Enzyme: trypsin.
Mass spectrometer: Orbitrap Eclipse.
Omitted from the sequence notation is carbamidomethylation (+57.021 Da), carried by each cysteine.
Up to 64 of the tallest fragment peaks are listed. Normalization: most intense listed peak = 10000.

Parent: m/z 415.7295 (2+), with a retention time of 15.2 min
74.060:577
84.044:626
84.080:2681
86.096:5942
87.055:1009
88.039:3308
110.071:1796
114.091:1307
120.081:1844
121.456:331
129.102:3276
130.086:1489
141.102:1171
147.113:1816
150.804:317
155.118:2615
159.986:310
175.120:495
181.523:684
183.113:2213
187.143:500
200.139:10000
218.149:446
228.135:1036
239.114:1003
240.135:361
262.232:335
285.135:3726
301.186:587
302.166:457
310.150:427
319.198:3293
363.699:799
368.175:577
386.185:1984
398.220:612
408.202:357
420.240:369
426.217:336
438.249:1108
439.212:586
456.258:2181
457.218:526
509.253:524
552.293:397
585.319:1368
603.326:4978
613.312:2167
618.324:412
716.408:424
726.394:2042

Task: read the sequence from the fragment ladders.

The precursor, m/z 415.7295 with charge state 2+, has neutral mass 829.444 Da.

y-ion series, C-terminus onward, starting at 19.018 (water plus a proton):
y1 147.113: +128.095 = K
y2 218.149: +71.036 = A
y3 319.198: +101.049 = T
y4 456.258: +137.060 = H
y5 603.326: +147.068 = F
y6 716.408: +113.082 = L/I
Last y ion to whole peptide (MH+): 114.04 = N

For the b series, read from the N-terminus and start from a proton (1.007):
b2 228.135: +227.128 = a gap consistent with A + R, or L/I + N, or Q + V
b(n) 613.312: +385.177 = unidentified residues
Step from the last b ion to MH+ less water: 199.13 = a gap consistent with A + K

The matched peptide is NIFHTAK, calculated mass 829.445 Da. The ladders do not distinguish L from I.

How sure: firm
Interpreted peaks:
a2: 200.139
imm. L/I: 86.096
y5: 603.326
internal-FH: 285.135
y3: 319.198
y1-H2O: 129.102
imm. K-NH3: 84.080
y4: 456.258
b5: 613.312
internal-FHT: 386.185
imm. F: 120.081
y1: 147.113
imm. H: 110.071
y1-NH3: 130.086
y5-H2O: 585.319
y4-H2O: 438.249
b2: 228.135
a1: 87.055
internal-HT: 239.114
internal-IFH: 398.220
y3-H2O: 301.186
imm. T: 74.060
internal-FHT-H2O: 368.175
internal-FHTA: 457.218
y5^2: 302.166
y2: 218.149
internal-HTA: 310.150
y6: 716.408